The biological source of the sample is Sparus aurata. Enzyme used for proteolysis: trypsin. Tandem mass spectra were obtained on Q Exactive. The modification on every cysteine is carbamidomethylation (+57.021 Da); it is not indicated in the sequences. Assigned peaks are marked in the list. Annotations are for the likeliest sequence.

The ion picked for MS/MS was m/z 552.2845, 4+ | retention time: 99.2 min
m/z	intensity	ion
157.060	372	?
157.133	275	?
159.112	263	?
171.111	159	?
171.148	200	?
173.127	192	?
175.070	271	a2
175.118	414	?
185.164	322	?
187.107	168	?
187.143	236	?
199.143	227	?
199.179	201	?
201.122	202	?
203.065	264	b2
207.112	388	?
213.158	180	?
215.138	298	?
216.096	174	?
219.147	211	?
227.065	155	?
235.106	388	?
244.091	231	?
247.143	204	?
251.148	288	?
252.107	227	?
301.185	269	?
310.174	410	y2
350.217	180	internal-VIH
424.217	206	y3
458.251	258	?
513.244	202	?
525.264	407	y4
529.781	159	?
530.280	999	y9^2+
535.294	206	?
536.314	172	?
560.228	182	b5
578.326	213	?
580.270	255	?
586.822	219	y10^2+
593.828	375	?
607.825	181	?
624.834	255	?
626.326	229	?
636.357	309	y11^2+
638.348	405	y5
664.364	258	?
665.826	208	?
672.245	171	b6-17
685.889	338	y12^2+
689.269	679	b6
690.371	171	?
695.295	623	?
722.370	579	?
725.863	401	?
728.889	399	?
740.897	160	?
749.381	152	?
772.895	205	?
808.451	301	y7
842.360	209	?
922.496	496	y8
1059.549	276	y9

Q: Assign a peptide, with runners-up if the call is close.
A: SDKDNEFVVIHNGIITNYK
ID confidence: near certain

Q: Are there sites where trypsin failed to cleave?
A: 1, C-terminal to K3.

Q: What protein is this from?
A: glutamine--fructose-6-phosphate transaminase (isomerizing) (GFPT2, A0A671WGV0), residues 113 to 131.

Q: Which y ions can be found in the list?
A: y2, y3, y4, y5, y7, y8, y9, y10, y11 and y12.

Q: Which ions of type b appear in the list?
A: b2, b5 and b6.